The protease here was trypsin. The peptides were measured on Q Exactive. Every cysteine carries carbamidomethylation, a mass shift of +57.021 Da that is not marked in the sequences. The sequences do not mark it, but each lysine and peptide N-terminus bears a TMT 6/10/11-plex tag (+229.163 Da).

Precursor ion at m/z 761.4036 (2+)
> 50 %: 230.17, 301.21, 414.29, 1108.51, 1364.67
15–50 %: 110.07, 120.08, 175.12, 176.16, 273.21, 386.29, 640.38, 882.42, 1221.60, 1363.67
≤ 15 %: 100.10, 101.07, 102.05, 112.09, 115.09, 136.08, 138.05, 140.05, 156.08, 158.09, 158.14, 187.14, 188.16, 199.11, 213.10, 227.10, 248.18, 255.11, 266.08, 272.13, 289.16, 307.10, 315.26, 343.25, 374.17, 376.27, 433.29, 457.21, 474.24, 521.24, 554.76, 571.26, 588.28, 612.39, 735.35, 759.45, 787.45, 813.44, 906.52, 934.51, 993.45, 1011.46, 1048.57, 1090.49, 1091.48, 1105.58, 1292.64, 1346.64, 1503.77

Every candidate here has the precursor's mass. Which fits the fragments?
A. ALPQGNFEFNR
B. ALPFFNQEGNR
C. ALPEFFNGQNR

Choice C (ALPEFFNGQNR).

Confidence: near certain
Peaks accounted for:
ion	m/z
immonium Q	101.07
immonium E	102.05
immonium R-NH3	112.09
immonium F	120.08
y1-NH3	158.09
y1	175.12
int. PE-CO	199.11
int. PE	227.10
tag ion	230.17
y2-NH3	272.13
a1	273.21
y2	289.16
b1	301.21
int. PEF	374.17
a2	386.29
b2	414.29
y4-NH3	457.21
y4	474.24
int. PEFF	521.24
y9 2+	554.76
y5-NH3	571.26
y5	588.28
a4	612.39
b4	640.38
y6	735.35
a5	759.45
b5	787.45
y7	882.42
a6	906.52
b6	934.51
y8-H2O	993.45
y8	1011.46
b7	1048.57
y9-H2O	1090.49
y9-NH3	1091.48
b8	1105.58
y9	1108.51
y10	1221.60